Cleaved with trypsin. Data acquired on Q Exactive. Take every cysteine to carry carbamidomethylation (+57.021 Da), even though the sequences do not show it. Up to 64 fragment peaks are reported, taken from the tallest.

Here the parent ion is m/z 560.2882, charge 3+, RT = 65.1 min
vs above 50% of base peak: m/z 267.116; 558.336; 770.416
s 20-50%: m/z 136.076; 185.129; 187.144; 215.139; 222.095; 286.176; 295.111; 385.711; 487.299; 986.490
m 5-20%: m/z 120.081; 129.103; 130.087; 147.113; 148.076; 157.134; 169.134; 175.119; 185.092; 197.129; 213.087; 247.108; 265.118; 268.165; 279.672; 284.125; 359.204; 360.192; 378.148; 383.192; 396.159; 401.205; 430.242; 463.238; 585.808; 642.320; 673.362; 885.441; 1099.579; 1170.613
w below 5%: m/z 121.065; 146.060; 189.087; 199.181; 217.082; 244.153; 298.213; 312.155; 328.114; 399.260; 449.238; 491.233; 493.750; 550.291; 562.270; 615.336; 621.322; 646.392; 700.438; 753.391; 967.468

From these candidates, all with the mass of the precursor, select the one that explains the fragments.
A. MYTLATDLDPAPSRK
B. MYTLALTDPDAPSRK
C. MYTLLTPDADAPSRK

Answer B: MYTLALTDPDAPSRK. The matched b and y ions number 13 for A, 17 for B and 10 for C.

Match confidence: 99%
Peak assignments:
m/z 770.42: y7
m/z 267.12: a2
m/z 558.34: y5
m/z 187.14: internal-TL-CO
m/z 136.08: imm(Y)
m/z 487.30: y4
m/z 385.71: y7^2
m/z 215.14: internal-TL
m/z 286.18: internal-TLA
m/z 986.49: y9
m/z 185.13: internal-LA
m/z 295.11: b2
m/z 157.13: internal-LA-CO
m/z 885.44: y8
m/z 213.09: internal-DP
m/z 396.16: b3
m/z 673.36: y6
m/z 129.10: y1-H2O
m/z 378.15: b3-H2O
m/z 147.11: y1
m/z 268.17: internal-TLA-H2O
m/z 130.09: y1-NH3
m/z 1170.61: y11
m/z 1099.58: y10
m/z 585.81: y11^2
m/z 247.11: internal-YT-H2O
m/z 401.21: internal-ALTD
m/z 279.67: y5^2
m/z 284.13: internal-PDA
m/z 197.13: internal-TL-H2O
m/z 265.12: internal-YT
m/z 185.09: internal-PS
m/z 244.15: y4^2
m/z 550.29: y10^2
m/z 298.21: internal-LAL
m/z 493.75: y9^2
m/z 399.26: internal-TLAL
m/z 491.23: b4-H2O
m/z 562.27: b5-H2O
m/z 328.11: internal-DPD
m/z 217.08: internal-TD
m/z 753.39: y7-NH3
m/z 189.09: internal-TD-CO
m/z 449.24: internal-YTLA